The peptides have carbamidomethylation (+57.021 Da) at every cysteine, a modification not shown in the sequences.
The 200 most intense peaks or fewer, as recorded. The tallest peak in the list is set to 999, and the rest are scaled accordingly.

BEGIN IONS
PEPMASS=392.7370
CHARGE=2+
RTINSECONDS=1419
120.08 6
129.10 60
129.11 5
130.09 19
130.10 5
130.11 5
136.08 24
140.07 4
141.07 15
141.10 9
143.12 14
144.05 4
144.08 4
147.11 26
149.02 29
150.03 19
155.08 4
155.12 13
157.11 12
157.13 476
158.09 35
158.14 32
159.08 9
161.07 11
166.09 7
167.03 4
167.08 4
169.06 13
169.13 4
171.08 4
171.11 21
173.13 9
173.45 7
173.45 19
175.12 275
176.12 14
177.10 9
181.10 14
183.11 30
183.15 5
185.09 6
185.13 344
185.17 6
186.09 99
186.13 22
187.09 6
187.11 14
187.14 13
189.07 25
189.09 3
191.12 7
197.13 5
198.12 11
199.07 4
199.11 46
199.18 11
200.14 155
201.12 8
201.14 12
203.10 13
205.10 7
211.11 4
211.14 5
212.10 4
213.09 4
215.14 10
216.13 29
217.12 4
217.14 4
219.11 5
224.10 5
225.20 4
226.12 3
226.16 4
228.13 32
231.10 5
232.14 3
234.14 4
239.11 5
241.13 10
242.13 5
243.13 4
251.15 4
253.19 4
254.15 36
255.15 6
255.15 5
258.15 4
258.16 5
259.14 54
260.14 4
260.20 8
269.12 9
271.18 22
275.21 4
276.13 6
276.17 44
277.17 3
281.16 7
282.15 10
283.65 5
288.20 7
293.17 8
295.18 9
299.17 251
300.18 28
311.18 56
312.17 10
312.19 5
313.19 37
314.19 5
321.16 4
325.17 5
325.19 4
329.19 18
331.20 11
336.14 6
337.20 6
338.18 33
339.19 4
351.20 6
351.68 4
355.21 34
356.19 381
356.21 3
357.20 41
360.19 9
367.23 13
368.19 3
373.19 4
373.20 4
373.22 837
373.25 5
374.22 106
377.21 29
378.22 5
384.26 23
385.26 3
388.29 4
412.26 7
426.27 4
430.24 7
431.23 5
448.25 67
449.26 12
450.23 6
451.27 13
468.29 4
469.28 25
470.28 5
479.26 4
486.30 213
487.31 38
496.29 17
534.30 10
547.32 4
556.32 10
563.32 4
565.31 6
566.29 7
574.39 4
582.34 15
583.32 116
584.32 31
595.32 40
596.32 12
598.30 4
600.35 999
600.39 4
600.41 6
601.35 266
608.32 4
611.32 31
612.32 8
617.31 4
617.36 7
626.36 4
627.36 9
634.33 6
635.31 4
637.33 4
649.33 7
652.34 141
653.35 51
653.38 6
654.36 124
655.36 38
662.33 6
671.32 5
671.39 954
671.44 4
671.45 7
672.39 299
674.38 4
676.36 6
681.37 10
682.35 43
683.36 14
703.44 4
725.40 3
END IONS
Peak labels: {"129.11": "imm(R)", "157.11": "y1-H2O+", "157.13": "a2+", "158.09": "y1-NH3+", "158.14": "a2+ M+1", "171.11": "int(PT-CO)", "175.12": "y1+", "176.12": "y1+ M+1", "181.10": "int(PT-H2O)", "183.15": "int(IP-CO)", "185.13": "b2+", "186.09": "int(AN)", "186.13": "b2+ M+1", "187.09": "int(AN) M+1", "199.11": "int(PT)", "200.14": "int(NI-CO)", "201.14": "int(NI-CO) M+1", "211.14": "int(IP)", "228.13": "int(NI)", "258.16": "y2-H2O+", "259.14": "y2-NH3+", "260.14": "y2-NH3+ M+1", "271.18": "a3+", "276.17": "y2+", "277.17": "y2+ M+1", "281.16": "b3-H2O+", "282.15": "b3-NH3+", "299.17": "b3+", "300.18": "b3+ M+1", "325.19": "int(NIP)", "355.21": "y3-H2O+", "356.19": "y3-NH3+", "356.21": "y3-H2O+ M+1", "357.20": "y3-NH3+ M+1", "373.22": "y3+", "374.22": "y3+ M+1", "384.26": "a4+", "385.26": "a4+ M+1", "412.26": "b4+", "468.29": "y4-H2O+", "469.28": "y4-NH3+", "470.28": "y4-NH3+ M+1", "486.30": "y4+", "487.31": "y4+ M+1", "582.34": "y5-H2O+", "583.32": "y5-NH3+", "584.32": "y5-NH3+ M+1", "600.35": "y5+", "601.35": "y5+ M+1", "653.38": "y6-H2O+", "654.36": "y6-NH3+", "655.36": "y6-NH3+ M+1", "671.39": "y6+", "672.39": "y6+ M+1"}
Peptide call: IANIPTR
ID confidence: very high, 99%
Theoretical neutral mass: 783.4603 Da
Backbone bonds with an ion: 6 of 6
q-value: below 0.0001
Taxon: Sulfurospirillum multivorans
Order not fixed by the main ion series: none
Apparently also in the isolation window: MGFATTR, 2+, precursor 392.19. Ions: b2+ 189.07, b3+ 336.14, y3+ 377.21, y4+ 448.25, y5+ 595.32, y6+ 652.34

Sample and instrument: Species listed for the study: Sulfurospirillum multivorans and Sulfurospirillum cavolei NBRC 109482. The sample: material: cells; extract: crude extract, short SDS gel cleanup. Enzyme used for proteolysis: trypsin. The instrument was Orbitrap Fusion, and the fragmentation method was HCD.